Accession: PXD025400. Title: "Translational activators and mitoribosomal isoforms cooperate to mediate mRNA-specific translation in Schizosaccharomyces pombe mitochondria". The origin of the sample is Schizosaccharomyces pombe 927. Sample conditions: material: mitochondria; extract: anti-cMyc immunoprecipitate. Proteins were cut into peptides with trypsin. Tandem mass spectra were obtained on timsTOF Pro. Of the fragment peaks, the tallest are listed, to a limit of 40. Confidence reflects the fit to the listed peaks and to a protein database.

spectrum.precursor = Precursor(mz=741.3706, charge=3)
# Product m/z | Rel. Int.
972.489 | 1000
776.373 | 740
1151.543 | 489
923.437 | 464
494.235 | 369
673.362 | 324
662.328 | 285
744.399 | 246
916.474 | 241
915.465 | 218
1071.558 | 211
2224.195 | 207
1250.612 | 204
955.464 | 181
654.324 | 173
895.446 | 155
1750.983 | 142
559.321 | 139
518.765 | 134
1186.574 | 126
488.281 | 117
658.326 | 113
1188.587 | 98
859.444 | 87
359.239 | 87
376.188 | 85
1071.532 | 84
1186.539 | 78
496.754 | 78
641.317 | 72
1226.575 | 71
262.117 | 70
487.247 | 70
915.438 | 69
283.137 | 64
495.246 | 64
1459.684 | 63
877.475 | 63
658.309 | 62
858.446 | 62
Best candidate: LHGGEPANFLDVGGNANAEAIR (99%)
Mods: none; Molecular formula: C95H148N30O32; Precursor mass error: +1.1 ppm; Matched intensity: 80%; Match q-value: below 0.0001; Protein match: Succinate--CoA ligase [ADP-forming] subunit beta, mitochondrial (SPCC1620.08, O94415); Protein positions: 307-328; Taxon: Schizosaccharomyces pombe
Fragment ions:
359.239: y3 +AIR
488.281: y4 +E
559.321: y5 +A
673.362: y6 +N
744.399: y7 +A
858.446: y8 +N
915.465: y9 +G
972.489: y10 +G
1071.558: y11 +V
1186.574: y12 +D
494.235: b5
662.328: b7 +PA
776.373: b8 +N
923.437: b9 +F
518.765: b10 2+ +L
1151.543: b11 +D
1250.612: b12 +V
654.324: b13 2+ +G
955.464: y10-NH3
895.446: a9
262.117: int NF
376.188: int FLD
916.474: y9 isotope